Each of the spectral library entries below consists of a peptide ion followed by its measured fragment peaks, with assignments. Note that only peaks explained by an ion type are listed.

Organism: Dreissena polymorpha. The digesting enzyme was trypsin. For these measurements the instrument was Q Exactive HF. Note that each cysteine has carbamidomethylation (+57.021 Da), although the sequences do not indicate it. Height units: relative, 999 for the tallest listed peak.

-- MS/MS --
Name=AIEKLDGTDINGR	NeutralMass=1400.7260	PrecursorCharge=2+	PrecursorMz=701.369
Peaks
(175.119 999) y1
(960.473 950) y9
(732.362 931) y7
(847.392 872) y8
(157.133 821) a2
(185.128 428) b2
(459.267 297) y4
(544.788 292) y10^2
(555.351 268) b5
(1217.608 137) y11
(102.056 134) imm(E)
(232.140 108) y2
(1088.564 102) y10
(314.169 100) b3
(371.229 85) IEK internal
(158.091 81) y1-NH3
Match confidence: high

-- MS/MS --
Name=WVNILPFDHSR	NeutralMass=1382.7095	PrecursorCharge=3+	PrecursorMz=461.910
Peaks
(758.358 999) y6
(159.092 774) imm(W)
(200.139 731) NI-CO internal
(399.210 653) y3
(258.161 446) a2
(379.683 410) y6^2
(214.119 385) VN internal
(228.134 336) NI internal
(661.307 293) y5
(871.439 214) y7
(514.235 209) y4
(175.119 178) y1
(286.156 122) b2
(496.251 120) b4-NH3
(120.081 119) imm(F)
(327.203 109) VNI internal
(741.339 109) y6-NH3
(740.345 99) y6-H2O
(383.172 91) b3-NH3
(262.152 78) y2
(110.072 77) imm(H)
(341.220 66) NIL internal
(225.099 37) HS internal
(245.128 32) y2-NH3
(331.156 32) y5^2
(436.224 30) y7^2
(360.156 30) PFD internal
(200.109 29) y3^2
(253.094 29) DH internal
Match confidence: high